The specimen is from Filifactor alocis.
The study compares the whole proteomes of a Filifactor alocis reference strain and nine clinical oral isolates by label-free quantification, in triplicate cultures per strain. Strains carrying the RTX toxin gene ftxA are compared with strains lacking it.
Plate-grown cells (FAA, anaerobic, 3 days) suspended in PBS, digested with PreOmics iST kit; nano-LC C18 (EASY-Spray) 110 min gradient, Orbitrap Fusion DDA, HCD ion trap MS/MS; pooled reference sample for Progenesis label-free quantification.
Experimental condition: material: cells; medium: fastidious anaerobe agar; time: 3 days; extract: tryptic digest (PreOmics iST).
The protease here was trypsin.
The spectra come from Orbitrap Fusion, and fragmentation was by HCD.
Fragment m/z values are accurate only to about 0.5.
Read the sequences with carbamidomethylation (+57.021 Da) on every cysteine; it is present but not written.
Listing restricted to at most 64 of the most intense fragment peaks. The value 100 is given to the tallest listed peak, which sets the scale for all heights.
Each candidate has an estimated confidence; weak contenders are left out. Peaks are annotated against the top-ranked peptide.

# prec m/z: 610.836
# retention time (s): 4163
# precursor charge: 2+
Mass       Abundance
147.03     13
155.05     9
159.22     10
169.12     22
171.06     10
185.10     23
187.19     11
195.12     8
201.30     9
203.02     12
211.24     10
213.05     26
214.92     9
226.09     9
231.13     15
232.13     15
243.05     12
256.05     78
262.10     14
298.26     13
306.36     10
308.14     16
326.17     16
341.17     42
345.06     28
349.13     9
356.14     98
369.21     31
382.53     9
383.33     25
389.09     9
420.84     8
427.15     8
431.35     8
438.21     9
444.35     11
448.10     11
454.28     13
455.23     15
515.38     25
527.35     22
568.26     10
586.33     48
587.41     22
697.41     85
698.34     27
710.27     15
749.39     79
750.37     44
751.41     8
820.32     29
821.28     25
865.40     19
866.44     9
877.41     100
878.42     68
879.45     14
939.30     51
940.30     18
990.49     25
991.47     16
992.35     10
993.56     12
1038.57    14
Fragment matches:
| m/z | ion |
|---|---|
| 345.06 | y3 |
| 444.35 | y4 |
| 515.38 | y5 |
| 586.33 | y6 |
| 749.39 | y7 |
| 820.32 | y8 |
| 877.41 | y9 |
| 990.49 | y10 |
| 231.13 | b2 |
| 427.15 | y4-NH3 |
| 213.05 | b2-H2O |
| 326.17 | b3-H2O |
| 203.02 | a2 |
| 587.41 | y6 iso1 |
| 750.37 | y7 iso1 |
| 878.42 | y9 iso1 |
| 991.47 | y10 iso1 |
Putative peptide: ETIGAYAAVLGR
ID confidence: near certain, 99%
Modifications: none | Theoretical neutral mass: 1219.6561 Da | Bonds covered: 8 of 11 | Order not fixed by the main ion series: E1-T2, L10-R12